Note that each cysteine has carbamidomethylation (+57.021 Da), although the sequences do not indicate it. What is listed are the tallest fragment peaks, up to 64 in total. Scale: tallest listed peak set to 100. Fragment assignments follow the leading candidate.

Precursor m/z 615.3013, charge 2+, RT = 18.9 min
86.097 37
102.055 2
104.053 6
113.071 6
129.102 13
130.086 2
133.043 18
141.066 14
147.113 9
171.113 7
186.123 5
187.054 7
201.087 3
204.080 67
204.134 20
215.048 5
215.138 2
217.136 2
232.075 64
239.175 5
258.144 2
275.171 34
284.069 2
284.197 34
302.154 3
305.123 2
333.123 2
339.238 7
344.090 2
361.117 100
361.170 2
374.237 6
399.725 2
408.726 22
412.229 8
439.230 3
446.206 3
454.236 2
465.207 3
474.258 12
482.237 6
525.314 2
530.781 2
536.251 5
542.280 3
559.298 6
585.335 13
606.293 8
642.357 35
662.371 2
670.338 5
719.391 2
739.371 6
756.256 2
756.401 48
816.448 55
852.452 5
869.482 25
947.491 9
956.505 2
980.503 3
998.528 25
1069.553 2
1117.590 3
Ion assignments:
m/z 361.117: b3+
m/z 204.080: a2+
m/z 232.075: b2+
m/z 756.401: y8+
m/z 86.097: imm(L/I)
m/z 642.357: y7+
m/z 275.171: y3+
m/z 998.528: y10+
m/z 869.482: y9+
m/z 204.134: y2+
m/z 133.043: a1+
m/z 585.335: y6+
m/z 129.102: y1-H2O+
m/z 147.113: y1+
m/z 606.293: parent-H2O++
m/z 171.113: int. VA
m/z 374.237: y4+
m/z 739.371: y8-NH3+
m/z 186.123: y2-H2O+
m/z 852.452: y9-NH3+
m/z 201.087: int. AE
m/z 439.230: int. PNVAG
m/z 1069.553: y11+
m/z 258.144: y3-NH3+
m/z 102.055: imm(E)
m/z 130.086: y1-NH3+
m/z 333.123: a3+
Top hit: CAEINGPNVAGK (99%)
Explained intensity: 68%
Protein's organism: Psylliodes chrysocephalus
Termini: one end was not made by the enzyme
Residues the ladder does not order: P7-N8

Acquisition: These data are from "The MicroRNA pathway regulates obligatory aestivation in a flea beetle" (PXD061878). This sample is of Psylliodes chrysocephalus origin. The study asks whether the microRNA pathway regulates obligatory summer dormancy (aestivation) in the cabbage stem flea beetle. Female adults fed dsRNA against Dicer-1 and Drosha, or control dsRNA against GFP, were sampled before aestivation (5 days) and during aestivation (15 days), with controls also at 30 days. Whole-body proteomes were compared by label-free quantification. Conditions of this sample: material: whole body, adult females (pool of 4). The protease here was trypsin. Instrument = Q Exactive; fragmentation = HCD.